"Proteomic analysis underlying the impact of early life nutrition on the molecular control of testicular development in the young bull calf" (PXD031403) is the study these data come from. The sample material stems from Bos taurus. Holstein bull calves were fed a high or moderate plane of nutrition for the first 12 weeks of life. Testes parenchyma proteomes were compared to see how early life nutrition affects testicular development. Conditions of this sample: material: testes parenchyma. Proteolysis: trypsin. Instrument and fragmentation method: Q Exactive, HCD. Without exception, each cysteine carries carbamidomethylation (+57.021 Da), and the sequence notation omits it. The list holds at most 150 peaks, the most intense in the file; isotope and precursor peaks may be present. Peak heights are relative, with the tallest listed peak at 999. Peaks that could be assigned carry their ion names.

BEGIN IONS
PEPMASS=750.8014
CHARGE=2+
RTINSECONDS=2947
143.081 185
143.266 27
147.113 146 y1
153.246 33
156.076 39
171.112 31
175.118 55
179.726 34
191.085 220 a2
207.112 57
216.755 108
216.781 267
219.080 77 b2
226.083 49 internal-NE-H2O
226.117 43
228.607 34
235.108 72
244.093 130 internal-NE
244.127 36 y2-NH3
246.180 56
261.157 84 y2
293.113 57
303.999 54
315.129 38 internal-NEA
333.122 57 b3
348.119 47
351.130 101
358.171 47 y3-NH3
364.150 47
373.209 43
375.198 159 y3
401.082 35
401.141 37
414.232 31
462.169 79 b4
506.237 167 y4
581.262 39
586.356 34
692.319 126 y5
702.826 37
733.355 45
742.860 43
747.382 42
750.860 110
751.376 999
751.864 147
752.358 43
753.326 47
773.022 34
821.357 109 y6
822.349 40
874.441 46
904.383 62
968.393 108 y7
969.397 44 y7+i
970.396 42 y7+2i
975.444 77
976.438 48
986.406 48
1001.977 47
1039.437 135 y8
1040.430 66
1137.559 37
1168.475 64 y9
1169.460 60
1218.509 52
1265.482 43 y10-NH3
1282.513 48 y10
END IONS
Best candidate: SMNEAM[Oxidation]EWMNNK
Match confidence: near certain
Monoisotopic mass: 1499.5843 Da
Backbone bonds with an ion: 10 of 11
Source protein: Heat shock 70 kDa protein 4 (HSPA4, E1BBY7)
Taxon: Bos taurus
Neutral mass: 1499.588 Da